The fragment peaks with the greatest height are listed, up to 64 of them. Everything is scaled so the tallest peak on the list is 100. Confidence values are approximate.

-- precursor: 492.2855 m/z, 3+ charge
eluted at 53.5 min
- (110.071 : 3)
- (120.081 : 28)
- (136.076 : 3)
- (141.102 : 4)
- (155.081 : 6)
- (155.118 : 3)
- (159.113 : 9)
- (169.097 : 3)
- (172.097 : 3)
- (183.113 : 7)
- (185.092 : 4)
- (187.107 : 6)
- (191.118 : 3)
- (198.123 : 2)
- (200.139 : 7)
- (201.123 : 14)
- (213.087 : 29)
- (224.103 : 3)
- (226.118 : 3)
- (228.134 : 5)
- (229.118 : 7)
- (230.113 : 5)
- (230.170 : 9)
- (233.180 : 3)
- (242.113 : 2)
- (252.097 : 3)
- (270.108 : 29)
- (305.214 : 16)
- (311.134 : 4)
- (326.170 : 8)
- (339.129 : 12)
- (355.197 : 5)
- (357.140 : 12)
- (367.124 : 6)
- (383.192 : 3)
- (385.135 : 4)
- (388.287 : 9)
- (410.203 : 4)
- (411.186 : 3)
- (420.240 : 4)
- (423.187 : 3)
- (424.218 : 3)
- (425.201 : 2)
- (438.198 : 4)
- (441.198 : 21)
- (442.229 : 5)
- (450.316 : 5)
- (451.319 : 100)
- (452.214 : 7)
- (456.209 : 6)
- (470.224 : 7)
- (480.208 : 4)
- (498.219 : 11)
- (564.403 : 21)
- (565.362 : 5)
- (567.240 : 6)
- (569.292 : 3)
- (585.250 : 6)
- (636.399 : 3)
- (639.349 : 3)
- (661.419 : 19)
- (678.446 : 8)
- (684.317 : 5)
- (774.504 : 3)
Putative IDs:
1) VSGPDLDLNLK(tmtpro), 99%
Chemical formula: C59[13C]7H112N14[15N]2O21 | Calculated monoisotopic mass: 1473.8363 Da | Share of listed intensity explained: 51% | Bonds covered: 7 of 10 | Protein match: Neuroblast differentiation-associated protein AHNAK (AHNAK, Q09666) | Protein positions: 5297-5307 | Taxon: Homo sapiens | Measured neutral mass: 1473.835 Da
Explained peaks: a2 159.113; b2-18 169.097; b2 187.107; internal SGP-18 224.103; b3-18 226.118; internal SGP 242.113; internal GPD 270.108; whole tag 305.214; internal PDL 326.170; internal SGPD 357.140; internal GPDL 383.192; b5-18 438.198; internal PDLD 441.198; y1 451.319; b5 456.209; y2 564.403; b6 569.292; y3-17 661.419; y3 678.446; b7 684.317; y4-17 774.504

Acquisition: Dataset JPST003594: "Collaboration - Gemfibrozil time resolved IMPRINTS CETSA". Source organism: Homo sapiens. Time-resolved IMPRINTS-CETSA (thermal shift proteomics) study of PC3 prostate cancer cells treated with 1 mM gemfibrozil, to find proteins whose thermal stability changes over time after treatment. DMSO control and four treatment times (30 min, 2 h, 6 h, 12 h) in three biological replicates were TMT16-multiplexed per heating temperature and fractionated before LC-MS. Sample details: strain: PC3; fraction: 5. The protease here was trypsin. For these measurements the instrument was Q Exactive and fragmentation was done by HCD.